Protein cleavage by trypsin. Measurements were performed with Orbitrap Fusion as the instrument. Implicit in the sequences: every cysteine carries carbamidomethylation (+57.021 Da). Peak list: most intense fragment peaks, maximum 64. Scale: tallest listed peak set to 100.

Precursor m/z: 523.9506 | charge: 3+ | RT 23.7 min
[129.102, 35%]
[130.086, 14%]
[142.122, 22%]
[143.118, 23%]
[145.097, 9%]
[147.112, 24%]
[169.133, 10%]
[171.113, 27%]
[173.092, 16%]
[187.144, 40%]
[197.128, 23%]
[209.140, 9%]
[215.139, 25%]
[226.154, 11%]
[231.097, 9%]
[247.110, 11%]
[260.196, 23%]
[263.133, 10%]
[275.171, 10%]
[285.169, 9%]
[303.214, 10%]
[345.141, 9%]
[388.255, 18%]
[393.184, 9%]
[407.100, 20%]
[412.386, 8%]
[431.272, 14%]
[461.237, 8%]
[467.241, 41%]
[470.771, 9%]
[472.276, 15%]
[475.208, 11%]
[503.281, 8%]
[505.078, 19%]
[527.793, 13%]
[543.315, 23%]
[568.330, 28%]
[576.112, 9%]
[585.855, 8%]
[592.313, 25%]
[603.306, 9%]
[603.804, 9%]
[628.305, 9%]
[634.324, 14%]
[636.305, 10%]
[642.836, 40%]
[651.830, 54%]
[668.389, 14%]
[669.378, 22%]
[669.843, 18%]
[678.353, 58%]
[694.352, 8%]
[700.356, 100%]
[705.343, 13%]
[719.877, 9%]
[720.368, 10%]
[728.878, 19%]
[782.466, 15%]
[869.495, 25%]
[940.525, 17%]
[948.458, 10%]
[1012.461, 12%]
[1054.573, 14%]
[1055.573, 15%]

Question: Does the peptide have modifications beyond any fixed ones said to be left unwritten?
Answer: No, none to report.

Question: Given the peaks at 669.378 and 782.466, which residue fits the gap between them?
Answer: Peak-to-peak difference 113.088; matches leucine or isoleucine (L/I), residue mass 113.084.

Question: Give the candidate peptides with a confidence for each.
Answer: LTATENASLTHQRK (confidence 99%)

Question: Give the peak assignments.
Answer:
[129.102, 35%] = y1-H2O
[130.086, 14%] = y1-NH3
[142.122, 22%] = unassigned
[143.118, 23%] = unassigned
[145.097, 9%] = int TA-CO
[147.112, 24%] = y1
[169.133, 10%] = unassigned
[171.113, 27%] = unassigned
[173.092, 16%] = int TA
[187.144, 40%] = a2
[197.128, 23%] = b2-H2O
[209.140, 9%] = unassigned
[215.139, 25%] = b2
[226.154, 11%] = unassigned
[231.097, 9%] = int TE
[247.110, 11%] = unassigned
[260.196, 23%] = unassigned
[263.133, 10%] = unassigned
[275.171, 10%] = unassigned
[285.169, 9%] = int QR
[303.214, 10%] = y2
[345.141, 9%] = int TEN
[388.255, 18%] = unassigned
[393.184, 9%] = unassigned
[407.100, 20%] = unassigned
[412.386, 8%] = unassigned
[431.272, 14%] = y3
[461.237, 8%] = unassigned
[467.241, 41%] = unassigned
[470.771, 9%] = y8++
[472.276, 15%] = unassigned
[475.208, 11%] = unassigned
[503.281, 8%] = unassigned
[505.078, 19%] = unassigned
[527.793, 13%] = y9++
[543.315, 23%] = unassigned
[568.330, 28%] = y4
[576.112, 9%] = unassigned
[585.855, 8%] = unassigned
[592.313, 25%] = y10++
[603.306, 9%] = unassigned
[603.804, 9%] = unassigned
[628.305, 9%] = unassigned
[634.324, 14%] = unassigned
[636.305, 10%] = unassigned
[642.836, 40%] = y11++
[651.830, 54%] = unassigned
[668.389, 14%] = unassigned
[669.378, 22%] = y5
[669.843, 18%] = y12-NH3++
[678.353, 58%] = y12++
[694.352, 8%] = unassigned
[700.356, 100%] = unassigned
[705.343, 13%] = unassigned
[719.877, 9%] = y13-H2O++
[720.368, 10%] = y13-NH3++
[728.878, 19%] = y13++
[782.466, 15%] = y6
[869.495, 25%] = y7
[940.525, 17%] = y8
[948.458, 10%] = unassigned
[1012.461, 12%] = unassigned
[1054.573, 14%] = y9
[1055.573, 15%] = y9 isotope

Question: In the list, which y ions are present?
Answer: y1, y2, y3, y4, y5, y6, y7, y8, y9, y10, y11, y12 and y13.